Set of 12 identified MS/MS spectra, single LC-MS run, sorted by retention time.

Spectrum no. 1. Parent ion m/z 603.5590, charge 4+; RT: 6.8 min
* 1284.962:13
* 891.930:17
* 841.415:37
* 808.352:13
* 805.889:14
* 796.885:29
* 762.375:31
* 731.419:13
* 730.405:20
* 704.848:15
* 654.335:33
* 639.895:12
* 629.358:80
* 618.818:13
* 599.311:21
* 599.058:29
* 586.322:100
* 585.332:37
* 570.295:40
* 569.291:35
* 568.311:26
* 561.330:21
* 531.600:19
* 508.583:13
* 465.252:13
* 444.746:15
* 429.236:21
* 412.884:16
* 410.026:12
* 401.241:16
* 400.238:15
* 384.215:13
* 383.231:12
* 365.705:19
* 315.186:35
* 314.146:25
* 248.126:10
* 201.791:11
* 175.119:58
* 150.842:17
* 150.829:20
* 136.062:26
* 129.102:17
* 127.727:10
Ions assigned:
629.358 → y5
315.186 → y5(2+)
730.405 → y6 +T
365.705 → y6(2+)
444.746 → y8(2+) +SA
570.295 → b10(2+)
618.818 → b11(2+) +P
412.884 → b11(3+)
654.335 → b12(2+) +A
762.375 → b14(2+) +TD
508.583 → b14(3+)
805.889 → b15(2+) +S
841.415 → b16(2+) +A
891.930 → b17(2+) +T
129.102 → y1-18
796.885 → b15-18(2+)
599.058 → p-18(4+)
599.311 → p-17(4+)
Plausible peptides:
1. RKPEEKGQDAPATDSATPEKQK, 90%
Modifications: none
Chemical formula: C100H167N31O38
Cleavages seen: 7 of 21
Species: Akkermansia muciniphila
Order not fixed by the main ion series: R1-A10, T13-D14, P18-K22

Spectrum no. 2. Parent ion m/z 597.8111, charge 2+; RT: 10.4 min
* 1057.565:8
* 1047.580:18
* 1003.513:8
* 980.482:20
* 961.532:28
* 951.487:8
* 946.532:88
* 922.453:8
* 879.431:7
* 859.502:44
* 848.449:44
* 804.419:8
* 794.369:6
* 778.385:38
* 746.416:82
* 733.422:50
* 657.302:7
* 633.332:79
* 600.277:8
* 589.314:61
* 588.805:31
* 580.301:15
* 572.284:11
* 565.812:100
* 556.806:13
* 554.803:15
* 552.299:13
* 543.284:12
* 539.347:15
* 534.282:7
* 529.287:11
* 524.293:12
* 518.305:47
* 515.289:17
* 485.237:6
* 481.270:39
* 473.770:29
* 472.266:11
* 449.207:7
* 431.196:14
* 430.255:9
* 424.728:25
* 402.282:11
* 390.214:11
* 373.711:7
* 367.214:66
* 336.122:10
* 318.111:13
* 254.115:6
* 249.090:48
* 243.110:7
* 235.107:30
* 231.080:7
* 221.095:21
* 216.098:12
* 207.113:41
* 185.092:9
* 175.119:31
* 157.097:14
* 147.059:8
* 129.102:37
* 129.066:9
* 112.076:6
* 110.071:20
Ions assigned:
175.119 → y1 +R
390.214 → y3 +NT
518.305 → y4 +K
633.332 → y5 +D
746.416 → y6 +I
373.711 → y6(2+)
859.502 → y7 +L
430.255 → y7(2+)
946.532 → y8 +S
473.770 → y8(2+)
1047.580 → y9 +T
524.293 → y9(2+)
249.090 → b2 +M[Oxidation]T
336.122 → b3 +S
449.207 → b4 +L
515.289 → y9-18(2+)
185.092 → b2-64
231.080 → b2-18
318.111 → b3-18
431.196 → b4-18
221.095 → a2
565.812 → p-64(2+)
588.805 → p-18(2+)
216.098 → internal-NT
Plausible peptides:
1. M[Oxidation]TSLIDKNTR, 99%
Modifications: oxidation on M1
Chemical formula: C48H87N15O18S
Cleavages seen: 8 of 9
Species: Akkermansia muciniphila
Order not fixed by the main ion series: N8-T9

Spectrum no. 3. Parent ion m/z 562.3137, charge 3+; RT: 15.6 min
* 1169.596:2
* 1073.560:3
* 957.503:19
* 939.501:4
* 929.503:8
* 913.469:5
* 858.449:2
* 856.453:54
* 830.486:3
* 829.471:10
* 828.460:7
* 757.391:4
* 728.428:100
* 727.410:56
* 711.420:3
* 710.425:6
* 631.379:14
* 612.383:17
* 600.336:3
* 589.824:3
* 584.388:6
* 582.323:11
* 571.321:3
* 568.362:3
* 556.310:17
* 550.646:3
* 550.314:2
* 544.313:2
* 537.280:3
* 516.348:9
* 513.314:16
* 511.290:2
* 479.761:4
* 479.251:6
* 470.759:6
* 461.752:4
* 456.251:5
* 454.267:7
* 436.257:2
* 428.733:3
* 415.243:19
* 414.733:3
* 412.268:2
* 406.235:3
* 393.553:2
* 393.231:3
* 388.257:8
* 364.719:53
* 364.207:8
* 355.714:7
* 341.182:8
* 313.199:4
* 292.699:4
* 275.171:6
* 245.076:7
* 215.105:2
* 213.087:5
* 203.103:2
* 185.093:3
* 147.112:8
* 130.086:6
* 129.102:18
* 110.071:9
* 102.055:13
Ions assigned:
147.112 → y1 +K
275.171 → y3 +GA
388.257 → y4 +I
516.348 → y5 +K
631.379 → y6 +D
728.428 → y7 +P
364.719 → y7(2+)
829.471 → y8 +T
415.243 → y8(2+)
479.761 → y9(2+) +E
1073.560 → y10 +D
537.280 → y10(2+)
313.199 → b3 +GVR
412.268 → b4 +V
513.314 → b5 +T
612.383 → b6 +V
727.410 → b7 +D
364.207 → b7(2+)
856.453 → b8 +E
428.733 → b8(2+)
957.503 → b9 +T
479.251 → b9(2+)
1169.596 → b11 +PD
130.086 → y1-17
710.425 → y7-18
355.714 → y7-18(2+)
406.235 → y8-18(2+)
470.759 → y9-18(2+)
939.501 → b9-18
129.102 → a2
584.388 → a6
828.460 → a8
929.503 → a9
556.310 → p-18(3+)
185.093 → internal-PD-28
213.087 → internal-PD
215.105 → internal-VD
245.076 → internal-DE
341.182 → internal-PDK
454.267 → internal-PDKI
511.290 → internal-PDKIG
582.323 → internal-PDKIGA
102.055 → imm. E
Plausible peptides:
1. GVRVTVDETPDKIGAK, 99%
Modifications: none
Chemical formula: C72H125N21O25
Cleavages seen: 12 of 15
Species: Akkermansia muciniphila
Order not fixed by the main ion series: G1-R3, G14-A15

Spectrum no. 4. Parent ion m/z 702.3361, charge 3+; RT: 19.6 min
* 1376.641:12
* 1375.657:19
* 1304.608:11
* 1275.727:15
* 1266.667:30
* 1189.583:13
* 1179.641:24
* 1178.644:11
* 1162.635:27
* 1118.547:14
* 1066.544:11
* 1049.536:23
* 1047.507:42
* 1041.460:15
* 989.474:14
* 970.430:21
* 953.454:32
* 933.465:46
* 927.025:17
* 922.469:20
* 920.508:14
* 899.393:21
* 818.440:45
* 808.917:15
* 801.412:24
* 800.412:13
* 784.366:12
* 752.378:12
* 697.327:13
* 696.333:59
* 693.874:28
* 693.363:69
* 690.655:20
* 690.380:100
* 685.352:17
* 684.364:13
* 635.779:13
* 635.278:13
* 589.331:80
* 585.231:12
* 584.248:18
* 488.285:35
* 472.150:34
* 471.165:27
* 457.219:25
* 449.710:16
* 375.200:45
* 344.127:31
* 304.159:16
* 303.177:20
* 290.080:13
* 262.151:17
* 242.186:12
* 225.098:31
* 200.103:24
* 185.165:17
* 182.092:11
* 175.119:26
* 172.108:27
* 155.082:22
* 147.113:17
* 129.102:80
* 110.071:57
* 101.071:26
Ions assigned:
175.119 → y1 +R
304.159 → y2 +E
375.200 → y3 +A
488.285 → y4 +L
589.331 → y5 +T
690.380 → y6 +T
818.440 → y7 +Q
933.465 → y8 +D
1047.507 → y9 +N
1118.547 → y10 +A
1189.583 → y11 +A
1304.608 → y12 +D
1375.657 → y13 +A
752.378 → y14(2+) +K
808.917 → y15(2+) +L
953.454 → y18(2+) +CAD
200.103 → b2 +QA
801.412 → y7-17
182.092 → b2-18
471.165 → b5-18
472.150 → b5-17
584.248 → b6-18
585.231 → b6-17
784.366 → b8-17
899.393 → b9-17
449.710 → b9-18(2+)
970.430 → b10-17
1041.460 → b11-17
635.278 → b13-18(2+)
635.779 → b13-17(2+)
101.071 → a1
172.108 → a2
696.333 → p-18(3+)
242.186 → internal-LK
290.080 → internal-CAD
Plausible peptides:
1. QACADLKADAANDQTTLAER, 99%
Modifications: none
Chemical formula: C84H141N27O34S
Cleavages seen: 16 of 19
Species: Akkermansia muciniphila
Order not fixed by the main ion series: Q1-A2, C3-D5

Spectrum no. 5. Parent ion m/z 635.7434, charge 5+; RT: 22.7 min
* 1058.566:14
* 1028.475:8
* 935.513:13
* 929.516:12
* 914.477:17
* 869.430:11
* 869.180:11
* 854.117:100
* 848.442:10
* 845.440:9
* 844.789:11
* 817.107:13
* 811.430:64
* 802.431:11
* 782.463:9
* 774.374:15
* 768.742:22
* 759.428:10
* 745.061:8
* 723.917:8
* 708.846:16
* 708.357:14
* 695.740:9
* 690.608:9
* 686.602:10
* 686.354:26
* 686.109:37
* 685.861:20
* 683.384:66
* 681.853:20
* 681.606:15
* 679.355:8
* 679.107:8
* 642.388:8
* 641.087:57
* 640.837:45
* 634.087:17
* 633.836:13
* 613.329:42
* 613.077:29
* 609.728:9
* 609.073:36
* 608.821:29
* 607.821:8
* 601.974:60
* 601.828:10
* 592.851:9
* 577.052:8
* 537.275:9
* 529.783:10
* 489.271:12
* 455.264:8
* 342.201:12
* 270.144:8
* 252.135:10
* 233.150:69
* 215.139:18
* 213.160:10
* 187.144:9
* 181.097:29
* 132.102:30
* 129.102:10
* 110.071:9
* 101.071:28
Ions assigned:
132.102 → y1 +L
233.150 → y2 +T
592.851 → b10(2+)
642.388 → b11(2+) +V
723.917 → b12(2+) +Y
759.428 → b13(2+) +A
935.513 → b17(2+)
745.061 → b20(3+) +PHE
768.742 → b21(3+) +A
811.430 → b22(3+) +Q
854.117 → b23(3+) +Q
215.139 → y2-18
252.135 → internal-PTA-18
270.144 → internal-PTA
101.071 → imm. Q
110.071 → imm. H
Plausible peptides:
1. LGRQQMTKLKVYAGASHPHEAQQPTAITL, 90%
Modifications: none
Chemical formula: C139H228N42O41S
Cleavages seen: 11 of 28
Species: Akkermansia muciniphila
Order not fixed by the main ion series: L1-K10, G14-H17, P18-E20, P24-I27
Apparently also in the isolation window: VLEFVPGEKPR (2+, m/z 635.86): b2 213.160, b3 342.201, b4 489.271, y6 683.384, y8 929.516, y9 1058.566

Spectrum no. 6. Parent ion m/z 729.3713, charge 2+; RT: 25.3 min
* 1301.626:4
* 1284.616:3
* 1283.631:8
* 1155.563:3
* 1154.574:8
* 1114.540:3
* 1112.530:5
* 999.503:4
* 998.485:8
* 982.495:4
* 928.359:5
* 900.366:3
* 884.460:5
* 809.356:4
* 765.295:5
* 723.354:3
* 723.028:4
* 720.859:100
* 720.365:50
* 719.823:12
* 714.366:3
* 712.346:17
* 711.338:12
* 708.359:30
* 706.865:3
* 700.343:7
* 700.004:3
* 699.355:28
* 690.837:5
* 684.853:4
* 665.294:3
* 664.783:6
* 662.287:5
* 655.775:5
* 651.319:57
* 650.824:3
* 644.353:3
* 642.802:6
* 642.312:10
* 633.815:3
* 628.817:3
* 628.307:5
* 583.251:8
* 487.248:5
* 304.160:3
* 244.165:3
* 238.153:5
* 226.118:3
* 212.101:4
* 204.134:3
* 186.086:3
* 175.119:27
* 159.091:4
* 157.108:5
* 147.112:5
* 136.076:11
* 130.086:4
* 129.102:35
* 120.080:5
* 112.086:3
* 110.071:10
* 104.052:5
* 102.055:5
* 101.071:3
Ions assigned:
175.119 → y1 +R
304.160 → y2 +E
1301.626 → y10
651.319 → y10(2+)
998.485 → b8
1154.574 → b9 +R
1283.631 → b10 +E
642.312 → b10(2+)
157.108 → y1-18
1284.616 → y10-17
642.802 → y10-17(2+)
720.365 → p-18(2+)
720.859 → p-17(2+)
102.055 → imm. E
104.052 → imm. M
112.086 → imm. R-17
120.080 → imm. F
136.076 → imm. Y
Plausible peptides:
1. RSFLAYMERER, 90%
Modifications: none
Chemical formula: C63H100N20O18S
Cleavages seen: 4 of 10
Species: Akkermansia muciniphila
Order not fixed by the main ion series: S2-E8

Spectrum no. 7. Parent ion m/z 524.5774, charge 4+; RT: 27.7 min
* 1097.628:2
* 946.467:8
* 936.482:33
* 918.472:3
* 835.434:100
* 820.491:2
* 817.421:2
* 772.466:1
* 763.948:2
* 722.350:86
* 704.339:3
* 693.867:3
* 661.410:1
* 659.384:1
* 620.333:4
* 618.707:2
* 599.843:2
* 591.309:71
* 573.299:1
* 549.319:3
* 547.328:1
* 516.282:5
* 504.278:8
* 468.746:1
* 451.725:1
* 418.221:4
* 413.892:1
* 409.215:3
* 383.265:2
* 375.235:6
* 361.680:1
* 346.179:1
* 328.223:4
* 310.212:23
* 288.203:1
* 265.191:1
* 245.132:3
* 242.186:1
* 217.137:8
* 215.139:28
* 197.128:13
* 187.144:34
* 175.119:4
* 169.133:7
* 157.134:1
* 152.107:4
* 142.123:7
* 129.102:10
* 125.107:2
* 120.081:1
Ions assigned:
659.384 → y5
772.466 → y6 +I
1097.628 → y9 +PEV
549.319 → y9(2+)
599.843 → y10(2+) +T
763.948 → y13(2+) +SLK
820.491 → y14(2+) +L
547.328 → y14(3+)
618.707 → y16(3+) +TL
661.410 → y17(3+) +K
242.186 → b2 +LK
129.102 → y1-18
Plausible peptides:
1. LKTLLSLKTPEVIIRNEK, 90%
Modifications: none
Chemical formula: C95H171N25O27
Cleavages seen: 8 of 17
Species: Akkermansia muciniphila
Order not fixed by the main ion series: T3-L4, S6-K8, P10-V12, I14-K18
Apparently also in the isolation window: LTLMSESLR (2+, m/z 525.29): y1 175.119, b2 215.139, y2 288.203, b3 328.223, y3 375.235, y4 504.278, y5 591.309, y6 722.350, y7 835.434, y8 936.482

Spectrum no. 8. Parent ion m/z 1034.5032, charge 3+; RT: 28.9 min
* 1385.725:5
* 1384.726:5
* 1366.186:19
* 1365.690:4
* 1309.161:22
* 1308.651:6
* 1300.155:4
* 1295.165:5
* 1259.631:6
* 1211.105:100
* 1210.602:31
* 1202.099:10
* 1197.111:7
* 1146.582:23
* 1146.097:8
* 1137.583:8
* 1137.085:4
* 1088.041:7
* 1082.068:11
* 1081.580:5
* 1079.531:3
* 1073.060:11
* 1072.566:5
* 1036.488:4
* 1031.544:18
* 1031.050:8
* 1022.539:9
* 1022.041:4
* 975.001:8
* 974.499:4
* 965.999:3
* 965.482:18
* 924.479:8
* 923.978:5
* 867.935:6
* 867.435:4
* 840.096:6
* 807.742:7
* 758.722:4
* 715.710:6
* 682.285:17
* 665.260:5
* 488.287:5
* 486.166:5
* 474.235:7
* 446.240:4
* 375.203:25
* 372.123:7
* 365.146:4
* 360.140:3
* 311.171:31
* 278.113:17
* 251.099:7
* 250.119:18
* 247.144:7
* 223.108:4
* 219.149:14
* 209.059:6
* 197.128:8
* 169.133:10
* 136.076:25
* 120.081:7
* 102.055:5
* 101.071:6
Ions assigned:
209.059 → y2 +SC
372.123 → y3 +Y
486.166 → y4 +N
682.285 → y6 +PV
247.144 → b2 +FV
375.203 → b3 +Q
488.287 → b4 +I
1384.726 → b13
867.435 → b16(2+) +PHD
923.978 → b17(2+) +I
974.499 → b18(2+) +T
1031.050 → b19(2+) +I
1146.097 → b21(2+) +TE
1210.602 → b22(2+) +E
1365.690 → b25(2+) +PVN
665.260 → y6-17
1022.041 → b19-18(2+)
1022.539 → b19-17(2+)
1072.566 → b20-18(2+)
1073.060 → b20-17(2+)
1137.085 → b21-18(2+)
1137.583 → b21-17(2+)
1202.099 → b22-17(2+)
1300.155 → b24-17(2+)
219.149 → a2
169.133 → internal-PV-28
197.128 → internal-PV
250.119 → internal-NY-28
278.113 → internal-NY
311.171 → internal-PVN
360.140 → internal-TEE
365.146 → internal-NYS
474.235 → internal-PVNY
101.071 → imm. Q
102.055 → imm. E
120.081 → imm. F
136.076 → imm. Y
867.935 → b16(2+) isotope
924.479 → b17(2+) isotope
975.001 → b18(2+) isotope
1031.544 → b19(2+) isotope
1385.725 → b13 isotope
Plausible peptides:
1. FVQITSGGLKESHPHDITITEEPVNYSC, 99%
Modifications: none
Chemical formula: C136H209N35O46S
Cleavages seen: 13 of 27
Species: Akkermansia muciniphila
Order not fixed by the main ion series: F1-V2, T5-H13, P14-D16, T20-E21, P23-V24, S27-C28

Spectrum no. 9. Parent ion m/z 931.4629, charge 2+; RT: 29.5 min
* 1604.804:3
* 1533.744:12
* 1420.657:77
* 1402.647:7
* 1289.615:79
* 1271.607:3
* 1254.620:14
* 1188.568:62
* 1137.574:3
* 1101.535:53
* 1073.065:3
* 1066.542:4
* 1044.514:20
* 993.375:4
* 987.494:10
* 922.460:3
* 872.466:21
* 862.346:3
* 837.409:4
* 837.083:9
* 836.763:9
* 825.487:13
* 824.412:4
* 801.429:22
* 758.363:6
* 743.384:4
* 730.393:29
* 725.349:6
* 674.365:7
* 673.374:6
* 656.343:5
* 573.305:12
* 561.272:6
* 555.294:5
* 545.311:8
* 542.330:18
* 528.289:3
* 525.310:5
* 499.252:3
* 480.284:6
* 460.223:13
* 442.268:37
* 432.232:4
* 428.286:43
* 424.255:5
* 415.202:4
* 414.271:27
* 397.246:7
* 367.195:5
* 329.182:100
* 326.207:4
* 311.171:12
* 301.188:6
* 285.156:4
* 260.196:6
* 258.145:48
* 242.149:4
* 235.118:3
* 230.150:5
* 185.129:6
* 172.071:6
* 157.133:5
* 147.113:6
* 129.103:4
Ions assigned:
147.113 → y1 +K
260.196 → y2 +I
428.286 → y4 +PA
542.330 → y5 +N
673.374 → y6 +M
730.393 → y7 +G
801.429 → y8 +A
872.466 → y9 +A
987.494 → y10 +D
1044.514 → y11 +G
1101.535 → y12 +G
1188.568 → y13 +S
1289.615 → y14 +T
1420.657 → y15 +M
1533.744 → y16 +I
258.145 → b3 +SGI
329.182 → b4 +A
442.268 → b5 +I
573.305 → b6 +M
129.103 → y1-18
1271.607 → y14-18
1402.647 → y15-18
758.363 → y16-18(2+)
311.171 → b4-18
424.255 → b5-18
555.294 → b6-18
656.343 → b7-18
230.150 → a3
301.188 → a4
414.271 → a5
545.311 → a6
922.460 → p-18(2+)
157.133 → internal-IA-28
185.129 → internal-IA
242.149 → internal-GIA
Plausible peptides:
1. SGIAIMTSGGDAAGMNPAIK, 99%
Modifications: none
Chemical formula: C77H132N22O27S2
Cleavages seen: 16 of 19
Species: Akkermansia muciniphila
Order not fixed by the main ion series: S1-I3, P17-A18

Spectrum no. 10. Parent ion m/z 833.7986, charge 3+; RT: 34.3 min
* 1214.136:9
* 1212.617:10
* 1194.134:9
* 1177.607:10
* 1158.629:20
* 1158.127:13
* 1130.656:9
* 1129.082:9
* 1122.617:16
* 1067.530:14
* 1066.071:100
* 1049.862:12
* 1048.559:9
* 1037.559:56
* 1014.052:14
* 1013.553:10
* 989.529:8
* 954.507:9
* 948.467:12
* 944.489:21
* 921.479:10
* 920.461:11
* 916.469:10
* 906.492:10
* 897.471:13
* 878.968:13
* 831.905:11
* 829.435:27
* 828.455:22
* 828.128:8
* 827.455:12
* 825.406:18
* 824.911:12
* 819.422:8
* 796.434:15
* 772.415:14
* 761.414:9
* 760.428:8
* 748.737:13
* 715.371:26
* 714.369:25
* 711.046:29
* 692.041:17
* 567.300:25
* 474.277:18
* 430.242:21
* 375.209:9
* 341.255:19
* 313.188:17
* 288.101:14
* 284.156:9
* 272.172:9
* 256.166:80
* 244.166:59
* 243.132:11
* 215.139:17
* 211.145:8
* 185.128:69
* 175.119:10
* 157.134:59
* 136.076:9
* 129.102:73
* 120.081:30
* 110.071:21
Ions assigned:
244.166 → y2 +PK
375.209 → y3 +M
474.277 → y4 +V
1037.559 → y19(2+)
1066.071 → y20(2+) +G
1122.617 → y21(2+) +I
748.737 → y21(3+)
1158.127 → y22(2+) +A
772.415 → y22(3+)
185.128 → b2 +IA
256.166 → b3 +A
906.492 → b18(2+)
1013.553 → b20(2+) +VD
129.102 → y1-18
157.134 → a2
828.128 → p-17(3+)
313.188 → internal-AAIG
136.076 → imm. Y
1014.052 → b20(2+) isotope
1158.629 → y22(2+) isotope
Plausible peptides:
1. IAAIGPGTEAKLREYGLAVDVMPK, 90%
Modifications: none
Chemical formula: C112H187N29O33S
Cleavages seen: 8 of 23
Species: Akkermansia muciniphila
Order not fixed by the main ion series: I1-A2, P6-A18, V19-D20, P23-K24
Apparently also in the isolation window: ALASMGVKFPEGSFIKYNSGNSTLLFHGTPR (4+, m/z 832.43): y1 175.119, y2 272.172, y4 430.242, y5 567.300, y6 714.369, y7 827.455

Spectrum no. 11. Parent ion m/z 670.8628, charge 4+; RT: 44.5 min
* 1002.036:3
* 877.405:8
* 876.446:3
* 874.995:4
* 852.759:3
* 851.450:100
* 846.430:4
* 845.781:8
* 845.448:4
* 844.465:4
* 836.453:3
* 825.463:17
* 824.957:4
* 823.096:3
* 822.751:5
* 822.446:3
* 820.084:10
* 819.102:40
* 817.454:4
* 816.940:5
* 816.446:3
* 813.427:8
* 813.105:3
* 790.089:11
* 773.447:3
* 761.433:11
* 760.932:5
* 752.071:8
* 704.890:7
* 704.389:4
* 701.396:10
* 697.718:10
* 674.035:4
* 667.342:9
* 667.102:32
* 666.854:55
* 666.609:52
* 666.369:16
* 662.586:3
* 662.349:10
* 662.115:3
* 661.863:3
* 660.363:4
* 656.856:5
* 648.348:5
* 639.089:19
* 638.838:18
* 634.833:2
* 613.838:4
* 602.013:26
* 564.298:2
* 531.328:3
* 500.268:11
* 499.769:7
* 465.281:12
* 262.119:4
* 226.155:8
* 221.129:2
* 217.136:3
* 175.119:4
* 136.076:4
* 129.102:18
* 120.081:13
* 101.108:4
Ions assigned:
175.119 → y1 +R
531.328 → y5
660.363 → y6 +E
773.447 → y7 +L
465.281 → y8(2+) +R
701.396 → y12(2+)
602.013 → y15(3+) +VFR
674.035 → y17(3+) +TD
697.718 → y18(3+) +A
752.071 → y19(3+) +Y
790.089 → y20(3+) +N
819.102 → y21(3+) +S
851.450 → y22(3+) +P
638.838 → y22(4+)
226.155 → b2 +KP
877.405 → b8
876.446 → b15(2+)
844.465 → y14-17(2+)
1002.036 → b17-18(2+)
101.108 → a1
666.369 → p-18(4+)
666.609 → p-17(4+)
120.081 → imm. F
136.076 → imm. Y
639.089 → y22(4+) isotope
666.854 → p-17(4+) isotope
667.102 → p-17(4+) 2nd isotope
Plausible peptides:
1. KPSNYATDVFRPLFDRLEVLSGR, 99%
Modifications: none
Chemical formula: C121H190N34O35
Cleavages seen: 13 of 22
Species: Akkermansia muciniphila
Order not fixed by the main ion series: T7-D8, V9-R11, P12-D15, V19-G22

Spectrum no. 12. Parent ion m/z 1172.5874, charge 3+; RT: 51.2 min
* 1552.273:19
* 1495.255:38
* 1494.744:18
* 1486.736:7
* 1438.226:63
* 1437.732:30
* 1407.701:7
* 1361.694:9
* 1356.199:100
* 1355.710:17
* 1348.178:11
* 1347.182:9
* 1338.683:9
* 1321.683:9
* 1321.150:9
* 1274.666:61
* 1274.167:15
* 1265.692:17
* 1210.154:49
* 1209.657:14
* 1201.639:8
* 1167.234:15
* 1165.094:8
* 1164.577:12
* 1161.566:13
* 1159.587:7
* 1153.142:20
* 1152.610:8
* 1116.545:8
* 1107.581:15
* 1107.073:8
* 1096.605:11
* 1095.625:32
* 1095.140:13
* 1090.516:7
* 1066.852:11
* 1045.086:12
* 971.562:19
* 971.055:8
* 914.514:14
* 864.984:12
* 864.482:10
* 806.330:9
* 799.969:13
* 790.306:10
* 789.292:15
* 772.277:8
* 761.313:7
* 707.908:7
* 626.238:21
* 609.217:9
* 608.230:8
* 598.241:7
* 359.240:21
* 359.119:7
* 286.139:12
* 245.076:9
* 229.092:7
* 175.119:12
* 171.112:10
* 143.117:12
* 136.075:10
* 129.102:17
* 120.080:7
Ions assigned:
175.119 → y1 +R
359.240 → y3 +AI
914.514 → y16(2+)
971.055 → y17(2+) +L
1152.610 → y20(2+) +DTF
1209.657 → y21(2+) +N
1274.167 → y22(2+) +E
1355.710 → y23(2+) +Y
171.112 → b2 +GL
286.139 → b3 +D
806.330 → b7
1347.182 → y23-17(2+)
626.238 → b6-17
789.292 → b7-17
143.117 → a2
359.119 → internal-DEN
120.080 → imm. F
136.075 → imm. Y
971.562 → y17(2+) isotope
Plausible peptides:
1. GLDENNYYENDTFLTEALTQEALKRLDAIR, 90%
Modifications: none
Chemical formula: C153H239N41O54
Cleavages seen: 10 of 29
Species: Akkermansia muciniphila
Order not fixed by the main ion series: G1-L2, E4-Y7, D11-F13, T15-D27, A28-I29

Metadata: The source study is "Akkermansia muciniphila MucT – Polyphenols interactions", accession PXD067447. Sample source (organism): Akkermansia muciniphila ATCC BAA-835. The sample: strain: MucT (ATCC BAA-835); material: cells; medium: basal medium; treatment: vehicle control; time: 12 h. Enzyme used for proteolysis: trypsin. The mass spectrometer used was Orbitrap Exploris 480, with HCD as the fragmentation method.